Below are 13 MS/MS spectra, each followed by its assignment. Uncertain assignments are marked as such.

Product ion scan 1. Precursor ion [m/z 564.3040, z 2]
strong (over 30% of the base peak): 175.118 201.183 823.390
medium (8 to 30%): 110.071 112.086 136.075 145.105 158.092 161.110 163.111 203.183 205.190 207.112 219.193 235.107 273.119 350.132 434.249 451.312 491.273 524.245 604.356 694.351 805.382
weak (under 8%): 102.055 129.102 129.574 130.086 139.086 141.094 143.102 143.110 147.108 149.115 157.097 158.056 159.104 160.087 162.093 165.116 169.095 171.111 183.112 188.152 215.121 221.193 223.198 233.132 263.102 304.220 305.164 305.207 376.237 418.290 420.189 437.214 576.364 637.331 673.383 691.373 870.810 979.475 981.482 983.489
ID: (itraq8)-EGISFDR (confident)
Monoisotopic mass: 1126.5925 Da
Assignments: 102.055 = imm(E); 112.086 = imm(R-NH3); 158.092 = y_1-NH3+; 175.118 = y_1+; 273.119 = y_2-NH3+; 305.207 = whole tag; 350.132 = internal SFD; 420.189 = y_3-NH3+; 434.249 = b_1+; 437.214 = y_3+; 491.273 = b_2+; 524.245 = y_4+; 576.364 = a_3+; 604.356 = b_3+; 637.331 = y_5+; 673.383 = b_4-H2O+; 694.351 = y_6+

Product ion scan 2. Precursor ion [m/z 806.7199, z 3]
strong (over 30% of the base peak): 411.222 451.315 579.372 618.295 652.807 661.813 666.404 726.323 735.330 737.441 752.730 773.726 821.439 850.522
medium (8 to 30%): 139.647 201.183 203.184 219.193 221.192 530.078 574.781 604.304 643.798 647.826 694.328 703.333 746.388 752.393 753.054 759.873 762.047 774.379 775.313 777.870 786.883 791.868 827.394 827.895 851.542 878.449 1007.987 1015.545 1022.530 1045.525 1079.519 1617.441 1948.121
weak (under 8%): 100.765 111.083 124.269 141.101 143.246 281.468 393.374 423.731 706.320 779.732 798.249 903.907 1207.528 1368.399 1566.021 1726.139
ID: unknown

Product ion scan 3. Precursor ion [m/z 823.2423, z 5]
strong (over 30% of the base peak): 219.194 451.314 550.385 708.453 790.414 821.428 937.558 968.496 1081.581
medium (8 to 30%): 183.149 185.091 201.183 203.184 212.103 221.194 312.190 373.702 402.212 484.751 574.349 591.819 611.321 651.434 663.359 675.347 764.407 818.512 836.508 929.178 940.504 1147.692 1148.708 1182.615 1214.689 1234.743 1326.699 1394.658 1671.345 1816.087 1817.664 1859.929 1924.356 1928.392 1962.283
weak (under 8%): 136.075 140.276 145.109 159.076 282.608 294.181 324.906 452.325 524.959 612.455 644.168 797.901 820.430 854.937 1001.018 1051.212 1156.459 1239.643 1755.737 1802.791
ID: (itraq8)-DGSVTGFITGSPNFSENEK(itraq8)VTTSPITQGTVK(itraq8) isolated at M+1 (possible); else (itraq8)-DGSVTGFITGSPNFSEN(deam)EK(itraq8)VTTSPITQGTVK(itraq8) (unlikely); else (itraq8)-DGSVTGFITGSPN(deam)FSENEK(itraq8)VTTSPITQGTVK(itraq8) (unlikely)
Assignments for the leading candidate: 159.076 = internal TG; 185.091 = internal SP; 212.103 = internal PN; 294.181 = internal PIT-H2O; 312.190 = internal PIT; 451.314 = y_1+; 452.325 = y_1+ iso1; 550.385 = y_2+; 574.349 = y_8++; 651.434 = y_3+; 663.359 = b_4+; 708.453 = y_4+; 764.407 = b_5+; 818.512 = y_5-H2O+; 821.428 = b_6+; 836.508 = y_5+; 929.178 = y_20+++; 937.558 = y_6+; 940.504 = a_7+; 968.496 = b_7+; 1081.581 = b_8+; 1147.692 = y_8+; 1148.708 = y_8+ iso1; 1182.615 = b_9+; 1234.743 = y_9+; 1239.643 = b_10+; 1326.699 = b_11+

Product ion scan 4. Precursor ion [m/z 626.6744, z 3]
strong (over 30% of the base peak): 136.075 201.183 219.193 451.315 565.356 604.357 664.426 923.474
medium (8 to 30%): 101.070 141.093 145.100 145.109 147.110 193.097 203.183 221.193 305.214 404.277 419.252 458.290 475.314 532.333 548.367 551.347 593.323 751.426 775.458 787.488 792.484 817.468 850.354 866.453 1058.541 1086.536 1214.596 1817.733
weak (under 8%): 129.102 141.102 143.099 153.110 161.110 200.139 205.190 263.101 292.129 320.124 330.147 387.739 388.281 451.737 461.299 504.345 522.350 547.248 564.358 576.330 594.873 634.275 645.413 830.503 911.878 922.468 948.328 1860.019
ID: (itraq8)-VAEFDGYQVNK(itraq8) (confident)
Monoisotopic mass: 1877.0144 Da
Assignments: 101.070 = imm(Q); 136.075 = imm(Y); 263.101 = internal FD; 292.129 = internal YQ; 305.214 = whole tag; 320.124 = internal FDG; 404.277 = b_1+; 451.315 = y_1+; 475.314 = b_2+; 565.356 = y_2+; 604.357 = b_3+; 664.426 = y_3+; 751.426 = b_4+; 775.458 = y_4-NH3+; 792.484 = y_4+; 866.453 = b_5+; 923.474 = b_6+; 1058.541 = a_7+; 1086.536 = b_7+; 1214.596 = b_8+

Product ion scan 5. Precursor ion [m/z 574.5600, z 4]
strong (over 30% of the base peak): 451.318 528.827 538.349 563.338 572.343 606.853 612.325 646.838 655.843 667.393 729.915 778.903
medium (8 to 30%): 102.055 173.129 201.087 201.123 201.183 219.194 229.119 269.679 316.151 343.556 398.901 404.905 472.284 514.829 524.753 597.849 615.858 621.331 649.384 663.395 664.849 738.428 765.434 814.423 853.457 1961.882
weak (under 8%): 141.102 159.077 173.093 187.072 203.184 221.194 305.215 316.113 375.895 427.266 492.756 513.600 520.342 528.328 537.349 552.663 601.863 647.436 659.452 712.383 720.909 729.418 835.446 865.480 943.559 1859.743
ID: no confident match

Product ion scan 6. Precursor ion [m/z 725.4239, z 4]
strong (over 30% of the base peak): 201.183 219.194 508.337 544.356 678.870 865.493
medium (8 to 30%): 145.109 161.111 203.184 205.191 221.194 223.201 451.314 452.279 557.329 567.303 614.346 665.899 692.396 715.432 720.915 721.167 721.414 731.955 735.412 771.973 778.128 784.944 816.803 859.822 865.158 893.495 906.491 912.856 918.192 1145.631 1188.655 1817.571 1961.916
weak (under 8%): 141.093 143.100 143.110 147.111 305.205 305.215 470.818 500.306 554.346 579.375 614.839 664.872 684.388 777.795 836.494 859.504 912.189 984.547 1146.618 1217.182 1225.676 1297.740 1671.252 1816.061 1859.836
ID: (itraq8)-FDK(itraq8)NNEIVQDFK(itraq8)GK(itraq8) (confident)
Monoisotopic mass: 2897.6686 Da
Assignments: 305.215 = whole tag; 451.314 = y_1+; 452.279 = b_1+; 470.818 = y_3++; 500.306 = b_3++; 508.337 = y_2+; 544.356 = y_4++; 557.329 = b_4++; 567.303 = b_2+; 614.346 = b_5++; 614.839 = b_5++ iso1; 665.899 = y_6++; 678.870 = b_6++; 715.432 = y_7++; 720.915 = parent-H2O++++; 721.167 = parent-NH3++++; 721.414 = parent-NH3++++ iso1; 735.412 = b_7++; 771.973 = y_8++; 778.128 = y_12+++; 784.944 = b_8++; 836.494 = y_9++; 906.491 = b_10++

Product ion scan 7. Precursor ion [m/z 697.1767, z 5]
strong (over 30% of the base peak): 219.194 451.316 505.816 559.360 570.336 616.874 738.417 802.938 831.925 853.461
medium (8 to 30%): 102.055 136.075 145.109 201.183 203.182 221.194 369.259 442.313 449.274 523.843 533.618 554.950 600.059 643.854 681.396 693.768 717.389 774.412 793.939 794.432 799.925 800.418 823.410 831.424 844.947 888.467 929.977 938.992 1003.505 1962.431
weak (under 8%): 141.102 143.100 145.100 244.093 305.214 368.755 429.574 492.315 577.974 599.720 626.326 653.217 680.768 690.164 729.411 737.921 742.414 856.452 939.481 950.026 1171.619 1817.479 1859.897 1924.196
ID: (itraq8)-K(itraq8)C(cam)IEM(ox)FNDLTENEDAYK(itraq8)K(itraq8) isolated at M+1 (confident)
Monoisotopic mass: 3479.8351 Da
Assignments: 102.055 = imm(E); 136.075 = imm(Y); 244.093 = internal EN; 305.214 = whole tag; 369.259 = b_1++; 442.313 = y_2++; 449.274 = b_2++; 451.316 = y_1+; 505.816 = b_3++; 523.843 = y_3++; 559.360 = y_4++; 570.336 = b_4++; 616.874 = y_5++; 643.854 = b_5++; 681.396 = y_6++; 717.389 = b_6++; 729.411 = y_7-H2O++; 738.417 = y_7++; 774.412 = b_7++; 793.939 = y_8-H2O++; 794.432 = y_8-NH3++; 802.938 = y_8++; 823.410 = b_8-NH3++; 831.925 = b_8++; 844.947 = y_9-NH3++; 853.461 = y_9++; 888.467 = b_9++; 929.977 = b_10-H2O++; 938.992 = b_10++; 939.481 = b_10++ iso1; 1003.505 = b_11++

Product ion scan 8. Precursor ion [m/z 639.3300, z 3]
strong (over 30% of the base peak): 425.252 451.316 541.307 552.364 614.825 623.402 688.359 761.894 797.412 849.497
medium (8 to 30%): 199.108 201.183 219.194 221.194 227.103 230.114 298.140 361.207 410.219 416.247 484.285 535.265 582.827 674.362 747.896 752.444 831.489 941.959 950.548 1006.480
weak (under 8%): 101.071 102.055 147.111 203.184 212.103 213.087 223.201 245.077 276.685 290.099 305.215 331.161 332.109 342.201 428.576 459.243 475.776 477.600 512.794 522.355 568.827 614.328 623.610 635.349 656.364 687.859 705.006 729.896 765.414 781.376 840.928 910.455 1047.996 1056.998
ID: unidentified

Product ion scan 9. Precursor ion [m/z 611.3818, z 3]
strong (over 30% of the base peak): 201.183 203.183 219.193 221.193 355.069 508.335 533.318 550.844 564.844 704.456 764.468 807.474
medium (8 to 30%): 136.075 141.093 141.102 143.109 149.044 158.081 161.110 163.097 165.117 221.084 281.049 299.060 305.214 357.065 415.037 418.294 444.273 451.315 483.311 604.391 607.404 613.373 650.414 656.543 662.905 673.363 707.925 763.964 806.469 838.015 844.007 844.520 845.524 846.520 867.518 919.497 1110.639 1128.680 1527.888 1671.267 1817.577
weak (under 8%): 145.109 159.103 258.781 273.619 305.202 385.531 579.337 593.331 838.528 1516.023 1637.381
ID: (itraq8)-IDK(itraq8)YPVGK(itraq8) (confident)
Monoisotopic mass: 1831.1335 Da
Assignments: 136.075 = imm(Y); 305.214 = whole tag; 418.294 = b_1+; 451.315 = y_1+; 483.311 = b_3++; 508.335 = y_2+; 533.318 = b_2+; 564.844 = b_4++; 607.404 = y_3+; 613.373 = b_5++; 650.414 = y_6++; 662.905 = b_6++; 704.456 = y_4+; 707.925 = y_7++; 867.518 = y_5+; 1128.680 = b_4+

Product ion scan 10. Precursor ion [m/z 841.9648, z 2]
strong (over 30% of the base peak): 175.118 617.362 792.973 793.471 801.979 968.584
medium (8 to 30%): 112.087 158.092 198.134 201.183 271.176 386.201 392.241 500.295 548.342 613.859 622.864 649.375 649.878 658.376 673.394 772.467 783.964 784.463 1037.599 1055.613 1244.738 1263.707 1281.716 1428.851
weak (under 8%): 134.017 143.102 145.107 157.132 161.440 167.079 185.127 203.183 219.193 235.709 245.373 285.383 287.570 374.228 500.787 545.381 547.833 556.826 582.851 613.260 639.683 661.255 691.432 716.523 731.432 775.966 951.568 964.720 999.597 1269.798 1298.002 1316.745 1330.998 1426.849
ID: (itraq8)-SRS(ph)PVVSLNAIR (confident)
Monoisotopic mass: 1681.9183 Da
Assignments: 112.087 = imm(R-NH3); 157.132 = internal AI-CO; 158.092 = y_1-NH3+; 175.118 = y_1+; 185.127 = internal AI; 271.176 = y_2-NH3+; 386.201 = internal SLNA; 392.241 = b_1+; 500.295 = b_7-H3PO4++; 548.342 = b_2+; 613.859 = b_9-H3PO4++; 617.362 = b_3-H3PO4+; 649.375 = b_10-H3PO4++; 649.878 = b_10-H3PO4++ iso1; 673.394 = y_6+; 772.467 = y_7+; 792.973 = parent-H3PO4++; 793.471 = parent-H3PO4++ iso1; 968.584 = y_9+; 1037.599 = y_10-H3PO4+

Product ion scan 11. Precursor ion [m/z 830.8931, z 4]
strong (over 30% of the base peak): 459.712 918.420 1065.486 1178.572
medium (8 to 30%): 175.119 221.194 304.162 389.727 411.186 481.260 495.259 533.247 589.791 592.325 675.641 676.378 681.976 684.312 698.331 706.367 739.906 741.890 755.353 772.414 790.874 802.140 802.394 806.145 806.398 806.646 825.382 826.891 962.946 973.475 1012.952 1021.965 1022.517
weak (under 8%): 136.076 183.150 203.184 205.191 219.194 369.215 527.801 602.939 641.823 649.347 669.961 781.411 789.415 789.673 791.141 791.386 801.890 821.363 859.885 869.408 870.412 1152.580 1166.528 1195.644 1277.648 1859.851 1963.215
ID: unassigned

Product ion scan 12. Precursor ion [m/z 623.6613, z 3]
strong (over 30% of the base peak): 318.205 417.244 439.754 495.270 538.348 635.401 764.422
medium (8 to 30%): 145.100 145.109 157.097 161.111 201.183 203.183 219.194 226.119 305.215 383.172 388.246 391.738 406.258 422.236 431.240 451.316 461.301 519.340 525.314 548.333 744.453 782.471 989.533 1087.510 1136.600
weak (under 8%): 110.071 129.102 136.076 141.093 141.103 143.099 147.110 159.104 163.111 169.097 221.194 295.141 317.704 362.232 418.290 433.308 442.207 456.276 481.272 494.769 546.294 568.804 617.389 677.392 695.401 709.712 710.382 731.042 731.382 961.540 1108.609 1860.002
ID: (itraq8)-GVSFS(ph)PQFPSK(itraq8) (confident)
Monoisotopic mass: 1867.9695 Da
Assignments: 226.119 = internal PQ; 305.215 = whole tag; 318.205 = y_3++; 362.232 = b_1+; 391.738 = y_4++; 433.308 = a_2+; 451.316 = y_1+; 461.301 = b_2+; 538.348 = y_2+; 548.333 = b_3+; 617.389 = y_3-H2O+; 635.401 = y_3+; 677.392 = b_4-H2O+; 695.401 = b_4+; 764.422 = b_5-H3PO4+; 782.471 = y_4+; 989.533 = b_7-H3PO4+; 1087.510 = b_7+; 1136.600 = b_8-H3PO4+

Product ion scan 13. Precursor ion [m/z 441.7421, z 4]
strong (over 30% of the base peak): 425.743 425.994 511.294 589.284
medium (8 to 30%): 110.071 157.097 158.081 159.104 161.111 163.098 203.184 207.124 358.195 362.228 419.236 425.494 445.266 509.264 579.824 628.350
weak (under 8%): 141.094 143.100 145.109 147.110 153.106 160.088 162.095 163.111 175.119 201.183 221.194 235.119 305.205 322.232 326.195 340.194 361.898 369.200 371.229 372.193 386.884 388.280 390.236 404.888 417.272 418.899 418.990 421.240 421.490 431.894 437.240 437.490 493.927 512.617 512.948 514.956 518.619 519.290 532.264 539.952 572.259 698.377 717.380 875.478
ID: (itraq8)-GM(ox)PHK(itraq8)GYHGR (confident)
Monoisotopic mass: 1762.9511 Da
Assignments: 110.071 = imm(H); 175.119 = y_1+; 362.228 = b_1+; 369.200 = y_3+; 372.193 = b_4++; 386.884 = y_7+++; 419.236 = y_8+++; 425.743 = parent-CH4SO++++; 425.994 = parent-CH4SO++++ iso1; 437.240 = parent-H2O++++; 437.490 = parent-NH3++++; 445.266 = b_2-CH4SO+; 509.264 = b_2+; 511.294 = y_6++; 532.264 = y_4+; 572.259 = y_5-NH3+; 579.824 = y_7++; 589.284 = y_5+; 628.350 = y_8++; 698.377 = b_7++

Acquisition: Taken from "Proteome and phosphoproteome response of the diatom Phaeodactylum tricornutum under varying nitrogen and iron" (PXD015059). Sample from Phaeodactylum tricornutum. Source instrument: LTQ Orbitrap Velos.